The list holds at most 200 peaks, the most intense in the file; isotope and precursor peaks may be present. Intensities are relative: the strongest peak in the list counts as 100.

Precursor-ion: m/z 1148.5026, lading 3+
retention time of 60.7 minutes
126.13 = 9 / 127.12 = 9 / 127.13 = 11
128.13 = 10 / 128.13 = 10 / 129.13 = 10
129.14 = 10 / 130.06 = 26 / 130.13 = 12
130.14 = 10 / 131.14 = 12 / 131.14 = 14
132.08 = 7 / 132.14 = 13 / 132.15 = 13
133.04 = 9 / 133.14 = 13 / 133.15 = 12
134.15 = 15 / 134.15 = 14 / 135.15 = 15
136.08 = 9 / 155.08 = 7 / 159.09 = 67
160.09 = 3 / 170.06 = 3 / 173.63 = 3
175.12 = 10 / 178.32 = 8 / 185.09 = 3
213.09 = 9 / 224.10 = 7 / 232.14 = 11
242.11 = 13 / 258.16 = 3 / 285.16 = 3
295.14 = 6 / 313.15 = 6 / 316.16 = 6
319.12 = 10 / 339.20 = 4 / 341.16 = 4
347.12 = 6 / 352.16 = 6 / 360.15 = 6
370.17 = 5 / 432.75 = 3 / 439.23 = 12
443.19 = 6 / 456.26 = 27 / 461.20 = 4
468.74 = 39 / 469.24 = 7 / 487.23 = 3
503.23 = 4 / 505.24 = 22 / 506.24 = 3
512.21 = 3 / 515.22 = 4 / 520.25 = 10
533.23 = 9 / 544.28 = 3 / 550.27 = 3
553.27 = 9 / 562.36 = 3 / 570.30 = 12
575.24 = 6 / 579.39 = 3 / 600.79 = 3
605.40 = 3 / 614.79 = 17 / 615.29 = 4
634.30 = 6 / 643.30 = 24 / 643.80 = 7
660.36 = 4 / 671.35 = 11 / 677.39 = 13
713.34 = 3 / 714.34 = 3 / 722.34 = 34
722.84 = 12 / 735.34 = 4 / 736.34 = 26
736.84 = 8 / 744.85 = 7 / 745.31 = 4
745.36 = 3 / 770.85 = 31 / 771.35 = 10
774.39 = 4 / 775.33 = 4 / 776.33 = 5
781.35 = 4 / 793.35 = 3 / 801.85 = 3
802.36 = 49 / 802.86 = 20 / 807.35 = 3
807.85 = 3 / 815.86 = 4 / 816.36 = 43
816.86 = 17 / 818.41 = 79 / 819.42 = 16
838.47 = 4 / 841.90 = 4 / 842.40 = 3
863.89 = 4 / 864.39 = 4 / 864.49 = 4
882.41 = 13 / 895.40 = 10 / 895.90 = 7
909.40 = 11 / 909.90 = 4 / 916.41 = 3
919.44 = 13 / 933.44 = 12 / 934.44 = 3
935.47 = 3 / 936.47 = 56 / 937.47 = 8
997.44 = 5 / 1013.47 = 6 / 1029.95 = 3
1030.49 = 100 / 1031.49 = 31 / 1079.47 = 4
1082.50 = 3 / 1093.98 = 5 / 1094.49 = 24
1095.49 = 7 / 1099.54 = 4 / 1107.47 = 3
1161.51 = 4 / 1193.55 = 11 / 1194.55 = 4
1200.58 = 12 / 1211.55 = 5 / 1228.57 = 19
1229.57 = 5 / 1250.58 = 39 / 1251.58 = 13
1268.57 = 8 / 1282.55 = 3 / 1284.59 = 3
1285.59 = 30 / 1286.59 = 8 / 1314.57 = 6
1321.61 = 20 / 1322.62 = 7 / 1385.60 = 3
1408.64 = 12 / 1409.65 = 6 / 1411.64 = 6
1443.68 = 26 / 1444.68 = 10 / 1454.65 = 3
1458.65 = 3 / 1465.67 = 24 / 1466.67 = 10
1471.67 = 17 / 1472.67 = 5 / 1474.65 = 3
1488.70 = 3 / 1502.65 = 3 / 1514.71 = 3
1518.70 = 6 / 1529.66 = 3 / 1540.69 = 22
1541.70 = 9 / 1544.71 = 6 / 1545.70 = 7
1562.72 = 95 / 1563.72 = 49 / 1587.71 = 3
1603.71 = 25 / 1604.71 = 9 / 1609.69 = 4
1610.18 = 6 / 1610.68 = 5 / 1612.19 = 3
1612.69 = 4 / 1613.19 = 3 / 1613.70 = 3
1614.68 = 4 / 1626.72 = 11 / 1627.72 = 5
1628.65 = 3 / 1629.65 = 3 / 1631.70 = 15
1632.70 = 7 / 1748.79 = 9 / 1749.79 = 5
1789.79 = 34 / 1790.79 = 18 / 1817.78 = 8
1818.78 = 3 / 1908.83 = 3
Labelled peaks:
mz,ion
126.13,tag reporter
127.12,tag reporter
127.13,tag reporter
128.13,tag reporter
128.13,tag reporter
129.13,tag reporter
129.14,tag reporter
130.13,tag reporter
130.14,tag reporter
131.14,tag reporter
131.14,tag reporter
132.14,tag reporter
132.15,tag reporter
133.04,imm(C(cam))
133.14,tag reporter
133.15,tag reporter
134.15,tag reporter
134.15,tag reporter
135.15,tag reporter
136.08,imm(Y)
159.09,imm(W)
160.09,imm(W)+i
175.12,y1
224.10,internal PGS-18
242.11,internal PGS
258.16,y2-64
295.14,internal TNP-18
313.15,internal TNP
339.20,b3^2
360.15,internal PDF
370.17,internal PGSAG
456.26,y4-64
461.20,internal PDFT
468.74,b6^2
469.24,b6^2+i
503.23,y4-17
520.25,y4
533.23,internal PGSAGY
550.27,b7^2
562.36,b2
570.30,y5-64
575.24,internal PDFTN
614.79,b8^2
615.29,b8^2+i
634.30,y5
643.30,b9^2
643.80,b9^2+i
660.36,b3-17
671.35,y6-64
677.39,b3
735.34,y6
736.34,b10^2
736.84,b10^2+i
807.35,b11-18^2
807.85,b11-18^2+i
816.36,b11^2
816.86,b11^2+i
818.41,y7-64
819.42,y7-64+i
882.41,y7
909.40,b12^2
909.90,b12^2+i
919.44,b6-17
933.44,y8-64
934.44,y8-64+i
936.47,b6
937.47,b6+i
997.44,y8
1029.95,b15^2
1030.49,y9-64
1031.49,y9-64+i
1082.50,b7-17
1093.98,b17^2
1094.49,y9
1095.49,y9+i
1099.54,b7
1193.55,y10-64
1194.55,y10-64+i
1200.58,a8
1211.55,b8-17
1228.57,b8
1229.57,b8+i
1250.58,y11-64
1251.58,y11-64+i
1268.57,b9-17
1285.59,b9
1286.59,b9+i
1314.57,y11
1321.61,y12-64
1322.62,y12-64+i
1385.60,y12
1408.64,y13-64
1409.65,y13-64+i
1443.68,a10
1444.68,a10+i
1454.65,b10-17
1465.67,y14-64
1466.67,y14-64+i
1471.67,b10
1472.67,b10+i
1502.65,b24-17^2
1529.66,y14
1562.72,y15-64
1563.72,y15-64+i
1603.71,a11
1604.71,a11+i
1609.69,y15-17
1610.68,y15-17+i
1614.68,b11-17
1626.72,y15
1627.72,y15+i
1631.70,b11
1632.70,b11+i
1748.79,y16-64
1749.79,y16-64+i
1789.79,a12
1790.79,a12+i
1817.78,b12
1818.78,b12+i
1908.83,y17-64
Leading candidate: [+304.2071]-TRDGSDYEGWC[+57.0215]WPGSAGYPDFTNPTM[+15.9949]R, probability 99%
Modified residues: a TMTpro tag on the N-terminus, carbamidomethylation on C11 and oxidation on M26
Formula: C144[13C]7H212N38[15N]2O49S2
Calculated mass: 3442.4944 Da
Precursor mass error: -2.4 ppm
Protein: Neutral alpha-glucosidase AB (GANAB, Q14697)
Residues: 492-518
Protein's organism: Homo sapiens
Precursor neutral mass: 3442.486 Da

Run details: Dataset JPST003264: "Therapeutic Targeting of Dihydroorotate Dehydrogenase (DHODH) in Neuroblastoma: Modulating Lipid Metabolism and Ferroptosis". This one is from Homo sapiens. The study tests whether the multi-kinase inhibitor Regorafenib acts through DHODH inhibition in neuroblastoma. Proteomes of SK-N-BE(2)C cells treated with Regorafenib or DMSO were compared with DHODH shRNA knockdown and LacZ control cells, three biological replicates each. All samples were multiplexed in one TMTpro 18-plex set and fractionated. Experimental condition: strain: SK-N-BE(2)C; material: cells; medium: DMEM with 10% fetal bovine serum; mixed conditions: Regorafenib vs DMSO vehicle, DHODH shRNA knockdown vs LacZ control; fraction: fraction 7. The sample was digested using trypsin. Spectra from Orbitrap Fusion Lumos, fragmentation method HCD.